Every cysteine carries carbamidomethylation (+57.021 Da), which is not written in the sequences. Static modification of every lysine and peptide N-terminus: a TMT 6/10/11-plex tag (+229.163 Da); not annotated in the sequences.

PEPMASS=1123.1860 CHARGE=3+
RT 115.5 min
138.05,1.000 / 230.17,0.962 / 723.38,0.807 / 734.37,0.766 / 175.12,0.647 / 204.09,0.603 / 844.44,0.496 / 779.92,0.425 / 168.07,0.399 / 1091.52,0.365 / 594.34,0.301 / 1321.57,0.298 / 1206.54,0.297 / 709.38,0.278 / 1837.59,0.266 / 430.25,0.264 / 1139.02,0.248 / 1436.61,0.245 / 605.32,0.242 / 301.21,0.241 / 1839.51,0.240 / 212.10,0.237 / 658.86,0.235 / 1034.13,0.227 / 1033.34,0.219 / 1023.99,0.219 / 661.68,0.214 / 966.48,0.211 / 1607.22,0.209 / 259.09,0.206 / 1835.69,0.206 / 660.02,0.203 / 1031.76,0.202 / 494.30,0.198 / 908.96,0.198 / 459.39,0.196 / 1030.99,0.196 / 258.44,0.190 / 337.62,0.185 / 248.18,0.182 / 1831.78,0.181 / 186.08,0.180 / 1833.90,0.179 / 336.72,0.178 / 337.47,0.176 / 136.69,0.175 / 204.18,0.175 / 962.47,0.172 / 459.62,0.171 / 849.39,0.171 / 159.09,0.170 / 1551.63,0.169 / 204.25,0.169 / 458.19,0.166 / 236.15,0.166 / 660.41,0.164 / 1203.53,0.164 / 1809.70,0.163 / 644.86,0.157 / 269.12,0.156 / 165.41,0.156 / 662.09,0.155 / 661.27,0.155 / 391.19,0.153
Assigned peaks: 175.12 (y1); 391.19 (y3); 605.32 (y5); 734.37 (y6); 849.39 (y7); 962.47 (y8); 1091.52 (y9); 1206.54 (y10); 1321.57 (y11); 1436.61 (y12); 1551.63 (y13); 1809.70 (y15); 301.21 (b1); 430.25 (b2); 494.30 (b5²⁺); 594.34 (b7²⁺); 658.86 (b8²⁺); 723.38 (b9²⁺); 779.92 (b10²⁺); 844.44 (b11²⁺); 908.96 (b12²⁺); 966.48 (b13²⁺); 1023.99 (b14²⁺); 1139.02 (b16²⁺); 1203.53 (b17²⁺); 259.09 (internal EE); 230.17 (cleaved tag)
Likeliest peptide: AEAEKAEEELEEDDDDELDETLSER
Estimated confidence: 0.99
Alternatives: -
PTMs: only the fixed ones
Molecular formula: C132[13C]8H221N31[15N]2O62
Calculated monoisotopic mass: 3366.5364 Da
Precursor mass error: -0.1 ppm
Protein match: Mitochondrial import receptor subunit TOM22 homolog (Tomm22, Q9CPQ3)
Position in protein: 23-47
Taxon: Mus musculus
Order taken from the database: A3-K5, A6-E7, T21-L22, S23-E24

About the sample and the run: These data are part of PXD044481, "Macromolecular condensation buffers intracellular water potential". Species: Mus musculus. Sample conditions: material: primary lung fibroblasts; tmt channels: control, hypoosmotic, hyperosmotic, low temperature, high temperature (duplicates) mixed in one run. Digest: trypsin. These are HCD spectra acquired on Q Exactive.